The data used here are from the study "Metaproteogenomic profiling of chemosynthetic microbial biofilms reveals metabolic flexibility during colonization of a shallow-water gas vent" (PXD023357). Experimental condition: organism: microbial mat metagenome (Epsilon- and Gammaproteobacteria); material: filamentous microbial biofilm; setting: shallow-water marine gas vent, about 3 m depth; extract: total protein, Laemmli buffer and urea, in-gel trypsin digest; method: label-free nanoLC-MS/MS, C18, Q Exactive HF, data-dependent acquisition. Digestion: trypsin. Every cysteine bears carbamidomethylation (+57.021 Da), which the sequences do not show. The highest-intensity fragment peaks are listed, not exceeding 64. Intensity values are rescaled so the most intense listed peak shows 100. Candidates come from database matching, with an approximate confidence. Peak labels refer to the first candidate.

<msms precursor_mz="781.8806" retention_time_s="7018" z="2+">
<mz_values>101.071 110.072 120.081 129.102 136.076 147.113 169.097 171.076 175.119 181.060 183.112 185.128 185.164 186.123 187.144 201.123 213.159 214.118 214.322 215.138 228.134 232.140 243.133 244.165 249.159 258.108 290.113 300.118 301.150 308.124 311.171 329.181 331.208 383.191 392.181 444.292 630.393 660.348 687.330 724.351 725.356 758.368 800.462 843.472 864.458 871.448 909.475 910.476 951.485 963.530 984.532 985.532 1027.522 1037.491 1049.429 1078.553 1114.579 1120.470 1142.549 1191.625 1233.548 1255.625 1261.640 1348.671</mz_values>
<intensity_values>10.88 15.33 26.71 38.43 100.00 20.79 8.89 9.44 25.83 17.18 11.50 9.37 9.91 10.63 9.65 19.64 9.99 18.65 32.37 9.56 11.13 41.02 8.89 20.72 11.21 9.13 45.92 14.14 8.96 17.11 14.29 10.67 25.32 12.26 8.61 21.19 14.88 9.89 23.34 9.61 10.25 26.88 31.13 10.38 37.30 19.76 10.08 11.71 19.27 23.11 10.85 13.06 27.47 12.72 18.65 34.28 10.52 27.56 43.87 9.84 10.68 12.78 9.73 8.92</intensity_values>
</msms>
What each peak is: 136.076: imm(Y) | 175.119: y1 | 232.140: y2 | 290.113: b3-H2O | 308.124: b3 | 331.208: y3 | 392.181: internal-YLD | 444.292: y4 | 630.393: y6 | 800.462: y8-CH4SO | 864.458: y8 | 963.530: y9-CH4SO | 1027.522: y9 | 1078.553: y10-CH4SO | 1142.549: y10 | 1255.625: y11
Best match: GSYLDYSM(ox)SVIVGR (confident, 99%)
Modified residues: oxidation on M8; Calculated monoisotopic mass: 1561.7446 Da; Precursor mass error: +1.3 ppm; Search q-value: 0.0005; Precursor neutral mass: 1561.747 Da; Order not shown by the fragments: G1-Y3, S7-M8, S9-V10